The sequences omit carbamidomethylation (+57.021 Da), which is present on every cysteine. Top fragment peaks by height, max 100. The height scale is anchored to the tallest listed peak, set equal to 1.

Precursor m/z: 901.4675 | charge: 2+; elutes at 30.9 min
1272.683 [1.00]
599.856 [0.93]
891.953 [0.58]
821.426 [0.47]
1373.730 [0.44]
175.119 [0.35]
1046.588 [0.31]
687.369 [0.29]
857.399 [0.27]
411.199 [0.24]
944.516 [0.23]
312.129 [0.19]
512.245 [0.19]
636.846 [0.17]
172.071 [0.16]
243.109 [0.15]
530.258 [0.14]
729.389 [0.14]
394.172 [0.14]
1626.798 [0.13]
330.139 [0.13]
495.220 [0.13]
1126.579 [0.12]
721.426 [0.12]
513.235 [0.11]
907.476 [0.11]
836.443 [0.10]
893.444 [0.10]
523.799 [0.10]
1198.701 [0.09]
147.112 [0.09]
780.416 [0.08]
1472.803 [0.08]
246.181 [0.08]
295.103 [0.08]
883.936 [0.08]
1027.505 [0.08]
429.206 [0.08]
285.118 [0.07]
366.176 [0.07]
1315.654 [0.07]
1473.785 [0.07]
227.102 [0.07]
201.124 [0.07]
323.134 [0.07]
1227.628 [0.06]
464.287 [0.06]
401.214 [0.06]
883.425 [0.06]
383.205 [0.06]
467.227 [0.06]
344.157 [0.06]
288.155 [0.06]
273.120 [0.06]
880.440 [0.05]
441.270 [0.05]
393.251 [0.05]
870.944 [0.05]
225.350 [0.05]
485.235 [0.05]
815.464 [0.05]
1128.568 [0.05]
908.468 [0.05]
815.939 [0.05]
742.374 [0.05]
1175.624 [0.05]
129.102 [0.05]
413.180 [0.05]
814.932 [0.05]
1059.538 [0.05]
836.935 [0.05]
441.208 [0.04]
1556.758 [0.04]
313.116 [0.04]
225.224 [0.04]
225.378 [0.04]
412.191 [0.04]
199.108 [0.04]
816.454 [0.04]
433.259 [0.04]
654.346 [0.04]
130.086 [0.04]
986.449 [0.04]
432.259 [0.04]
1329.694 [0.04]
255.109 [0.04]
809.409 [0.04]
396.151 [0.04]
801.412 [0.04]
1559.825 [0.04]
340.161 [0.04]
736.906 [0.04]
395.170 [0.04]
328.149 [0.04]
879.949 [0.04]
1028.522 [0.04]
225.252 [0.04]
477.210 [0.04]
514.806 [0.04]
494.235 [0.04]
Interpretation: GNASVTPEPIDKEAFVK (0.99)
Monoisotopic mass: 1800.9258 Da; Share of listed intensity explained: 46%; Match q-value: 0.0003; Stretches of unproven order: G1-N2, P9-I10, K12-E13
Fragment assignments: y_1-H2O at 129.10 | y_1-NH3 at 130.09 | y_1 at 147.11 | b_2 at 172.07 | int TP at 199.11 | int VT at 201.12 | int PE at 227.10 | b_3 at 243.11 | y_2 at 246.18 | int NAS-H2O at 255.11 | int NAS at 273.12 | int SVT at 288.16 | b_4-H2O at 312.13 | b_4-NH3 at 313.12 | int TPE at 328.15 | b_4 at 330.14 | y_3 at 393.25 | a_5 at 401.21 | b_5-H2O at 411.20 | b_5 at 429.21 | y_4 at 464.29 | b_6-H2O at 512.25 | b_6-NH3 at 513.24 | y_9^2+ at 523.80 | b_6 at 530.26 | y_11^2+ at 636.85 | int PIDKEA at 654.35 | y_12^2+ at 687.37 | y_6 at 721.43 | y_13^2+ at 736.91 | y_14^2+ at 780.42 | y_15^2+ at 815.94 | y_7 at 836.44 | y_9 at 1046.59 | y_10 at 1175.62 | y_11 at 1272.68 | y_12 at 1373.73 | y_13 at 1472.80 | b_15 at 1556.76 | y_14 at 1559.83

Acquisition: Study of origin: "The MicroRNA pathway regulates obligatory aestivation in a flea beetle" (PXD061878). The sample originates from Psylliodes chrysocephalus. Digestion: trypsin. Fragmentation was carried out by HCD, with Q Exactive as the instrument.